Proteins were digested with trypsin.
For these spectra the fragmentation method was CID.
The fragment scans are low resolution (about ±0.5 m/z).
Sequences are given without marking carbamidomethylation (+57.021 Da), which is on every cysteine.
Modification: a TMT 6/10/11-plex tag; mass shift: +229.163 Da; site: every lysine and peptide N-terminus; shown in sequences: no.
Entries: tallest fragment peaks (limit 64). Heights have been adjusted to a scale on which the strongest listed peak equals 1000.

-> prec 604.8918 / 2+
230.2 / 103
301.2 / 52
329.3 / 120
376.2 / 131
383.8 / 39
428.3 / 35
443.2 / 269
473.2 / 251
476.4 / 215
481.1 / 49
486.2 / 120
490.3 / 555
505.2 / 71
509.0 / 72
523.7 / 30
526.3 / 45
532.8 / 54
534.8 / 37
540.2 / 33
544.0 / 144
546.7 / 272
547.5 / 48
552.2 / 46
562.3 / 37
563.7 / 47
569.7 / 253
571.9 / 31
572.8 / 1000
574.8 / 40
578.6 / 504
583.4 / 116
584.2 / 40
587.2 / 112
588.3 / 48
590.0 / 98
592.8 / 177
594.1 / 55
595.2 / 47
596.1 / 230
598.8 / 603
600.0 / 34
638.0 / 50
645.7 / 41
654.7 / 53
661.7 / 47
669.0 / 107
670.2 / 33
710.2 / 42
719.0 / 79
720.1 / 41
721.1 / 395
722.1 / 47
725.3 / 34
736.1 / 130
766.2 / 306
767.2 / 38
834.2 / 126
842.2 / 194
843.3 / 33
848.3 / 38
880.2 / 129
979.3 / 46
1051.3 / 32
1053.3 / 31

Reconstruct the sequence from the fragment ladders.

The precursor ion (m/z 604.8918, charge 2+) has a neutral mass of 1207.769 Da.

The y ladder begins at 19.018 (water plus a proton) and is read from the C-terminus:
y1 376.2: +357.2 = K(+229.16)
y2 473.2: +97.0 = P
y? 766.2: +293.0 = a mass that would fit H + R
y? 880.2: +114.0 = N
From the final y ion to the full peptide (MH+): 328.6 = V with the terminal +229.16

Series: b; read from: N-terminus; start: a proton (1.007):
b1 329.3: +328.3 = V with the terminal +229.16
b2 443.2: +113.9 = N
b3 540.2: +97.0 = P
b5 736.1: +195.9 = a mass that would fit P + V
Remainder from the last b ion to MH+ minus water: 454.7 = a mass that would fit K(+229.16) + P

What the steps support is VNP[195.9 Da]PK; they leave the rest open.

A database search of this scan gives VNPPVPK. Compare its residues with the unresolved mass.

195.9: PV, 196.121 by calculation
Whole peptide: calculated 1207.769 Da, measured 1207.769.

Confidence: confident, 98%
Matched peaks: 301.2 -> a1; 329.3 -> b1; 376.2 -> y1; 383.8 -> y5++; 443.2 -> b2; 473.2 -> y2; 540.2 -> b3; 596.1 -> precursor-H2O++; 736.1 -> b5; 766.2 -> y5; 767.2 -> y5 13C; 880.2 -> y6